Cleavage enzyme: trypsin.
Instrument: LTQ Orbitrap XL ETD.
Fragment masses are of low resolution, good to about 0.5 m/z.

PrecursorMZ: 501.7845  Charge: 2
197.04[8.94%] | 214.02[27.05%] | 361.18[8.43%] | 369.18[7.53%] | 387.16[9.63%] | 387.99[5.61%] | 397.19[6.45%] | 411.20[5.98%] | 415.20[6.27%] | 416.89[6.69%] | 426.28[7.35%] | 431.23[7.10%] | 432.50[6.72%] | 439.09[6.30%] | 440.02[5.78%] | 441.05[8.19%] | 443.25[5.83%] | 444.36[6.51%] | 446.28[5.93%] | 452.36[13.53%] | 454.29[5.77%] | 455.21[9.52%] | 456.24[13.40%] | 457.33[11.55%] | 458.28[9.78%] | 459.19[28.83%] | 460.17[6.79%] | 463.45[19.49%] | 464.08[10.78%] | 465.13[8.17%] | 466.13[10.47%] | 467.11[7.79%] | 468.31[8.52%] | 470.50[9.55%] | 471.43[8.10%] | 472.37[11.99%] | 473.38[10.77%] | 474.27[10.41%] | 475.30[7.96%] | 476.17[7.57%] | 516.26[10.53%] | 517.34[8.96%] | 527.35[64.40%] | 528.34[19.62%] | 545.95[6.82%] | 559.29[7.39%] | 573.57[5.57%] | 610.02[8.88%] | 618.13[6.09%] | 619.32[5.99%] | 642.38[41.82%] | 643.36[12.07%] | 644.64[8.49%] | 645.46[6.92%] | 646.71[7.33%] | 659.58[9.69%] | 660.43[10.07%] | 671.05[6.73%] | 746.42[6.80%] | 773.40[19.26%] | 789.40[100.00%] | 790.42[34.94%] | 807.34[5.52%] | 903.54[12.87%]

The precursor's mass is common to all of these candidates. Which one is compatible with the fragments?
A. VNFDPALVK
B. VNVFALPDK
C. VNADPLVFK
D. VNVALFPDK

A
Matched fragment ions of the b and y series: 10 for A, 7 for B, 5 for C and 6 for D.

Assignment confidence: 0.99
Matched peaks:
197.04: b2-NH3
214.02: b2
361.18: b3
452.36: y8^2+
459.19: b4-NH3
460.17: b4-NH3 M+1
527.35: y5
528.34: y5 M+1
642.38: y6
643.36: y6 M+1
789.40: y7
790.42: y7 M+1
903.54: y8